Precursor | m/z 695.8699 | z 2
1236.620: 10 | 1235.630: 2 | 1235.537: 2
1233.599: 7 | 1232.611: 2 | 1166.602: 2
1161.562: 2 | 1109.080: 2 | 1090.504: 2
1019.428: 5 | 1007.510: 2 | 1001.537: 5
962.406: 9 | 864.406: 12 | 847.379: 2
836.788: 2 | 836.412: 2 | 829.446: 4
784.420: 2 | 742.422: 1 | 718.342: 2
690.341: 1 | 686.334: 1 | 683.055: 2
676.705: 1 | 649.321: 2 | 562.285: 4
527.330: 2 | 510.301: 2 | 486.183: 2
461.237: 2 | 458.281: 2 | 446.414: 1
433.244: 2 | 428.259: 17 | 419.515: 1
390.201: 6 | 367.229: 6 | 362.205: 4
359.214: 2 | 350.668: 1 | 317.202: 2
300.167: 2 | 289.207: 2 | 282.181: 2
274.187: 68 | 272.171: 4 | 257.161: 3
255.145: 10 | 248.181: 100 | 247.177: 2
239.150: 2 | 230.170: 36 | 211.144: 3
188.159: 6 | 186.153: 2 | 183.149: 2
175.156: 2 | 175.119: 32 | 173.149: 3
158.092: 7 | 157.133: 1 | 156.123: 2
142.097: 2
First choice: [TMT6plex]-C[Carbamidomethyl]ATSSQPLAAR
Match confidence: 0.99
Next best: -
Mods: a TMT 6/10/11-plex tag on the N-terminus and carbamidomethylation on C1
Share of listed intensity explained: 30%
Bond coverage: 6 of 10
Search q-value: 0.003
From protein: Rap guanine nucleotide exchange factor 1 (RAPGEF1, Q13905)
Species: Homo sapiens
Neutral mass: 1389.725 Da
Order not fixed by the main ion series: S5-Q6, P7-A10
Ion assignments: 230.170 cleaved tag | 175.119 y1 | 864.406 b6 | 158.092 y1-NH3 | 390.201 b1 | 1001.537 y10 | 562.285 b3 | 362.205 a1 | 829.446 y8 | 433.244 a2 | 527.330 y5 | 649.321 b4 | 461.237 b2 | 836.412 a6 | 510.301 y5-NH3 | 718.342 b5-H2O | 282.181 int. PLA | 847.379 b6-NH3 | 300.167 y3-NH3 | 742.422 y7

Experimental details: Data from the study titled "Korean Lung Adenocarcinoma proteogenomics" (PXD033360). Sample from Homo sapiens. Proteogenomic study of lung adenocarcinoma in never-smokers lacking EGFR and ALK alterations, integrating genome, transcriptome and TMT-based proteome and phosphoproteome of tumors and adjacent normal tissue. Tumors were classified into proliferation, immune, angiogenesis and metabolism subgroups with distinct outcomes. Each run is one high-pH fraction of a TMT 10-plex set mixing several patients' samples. The sample: material: lung tissue; clinical group: never-smoker lung adenocarcinoma without EGFR or ALK alteration; extract: tryptic peptides, high-pH reversed-phase fraction, global proteome; fraction: 7. The proteins underwent trypsin digestion. Precursors were fragmented using HCD; instrument: Q Exactive.